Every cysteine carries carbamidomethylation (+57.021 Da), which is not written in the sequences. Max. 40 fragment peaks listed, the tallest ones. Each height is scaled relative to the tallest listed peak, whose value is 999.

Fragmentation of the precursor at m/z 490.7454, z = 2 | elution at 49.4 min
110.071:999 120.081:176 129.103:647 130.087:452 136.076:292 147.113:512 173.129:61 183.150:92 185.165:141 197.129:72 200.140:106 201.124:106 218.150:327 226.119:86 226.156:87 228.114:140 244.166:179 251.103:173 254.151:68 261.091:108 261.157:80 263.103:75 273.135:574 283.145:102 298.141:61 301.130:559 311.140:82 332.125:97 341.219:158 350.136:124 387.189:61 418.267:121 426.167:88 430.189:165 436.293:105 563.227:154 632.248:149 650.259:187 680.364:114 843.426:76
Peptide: HYFDSLAK
Confidence in the match: secure
Runners-up: none close
Monoisotopic mass: 979.4763 Da | Share of listed intensity explained: 80% | Bonds covered: 6 of 7 | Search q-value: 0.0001 | Source protein: Nicotinate phosphoribosyltransferase (pncB, D5RBZ8) | Residues: 458-465 | Protein's organism: Fusobacterium nucleatum | Measured neutral mass: 979.476 Da | Residues the ladder does not order: F3-D4
Annotated peaks: 147.113 (y1) | 218.150 (y2) | 418.267 (y4) | 680.364 (y6) | 843.426 (y7) | 301.130 (b2) | 563.227 (b4) | 650.259 (b5) | 129.103 (y1-H2O) | 130.087 (y1-NH3) | 200.140 (y2-H2O) | 201.124 (y2-NH3) | 430.189 (b3-H2O) | 632.248 (b5-H2O) | 273.135 (a2) | 263.103 (FD internal) | 283.145 (YF-CO internal) | 311.140 (YF internal) | 332.125 (FDS-H2O internal) | 350.136 (FDS internal) | 387.189 (DSLA internal) | 426.167 (YFD internal) | 110.071 (imm H) | 120.081 (imm F) | 136.076 (imm Y)

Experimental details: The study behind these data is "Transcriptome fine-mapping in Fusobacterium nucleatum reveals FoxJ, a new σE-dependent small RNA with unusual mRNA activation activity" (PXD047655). Species of origin: Fusobacterium nucleatum subsp. nucleatum ATCC 23726. Conditions of this sample: strain: ATCC 23726; material: cells; genome: NZ_CP028109.1. Enzyme: trypsin. Instrument: Orbitrap Fusion (fragmentation by HCD).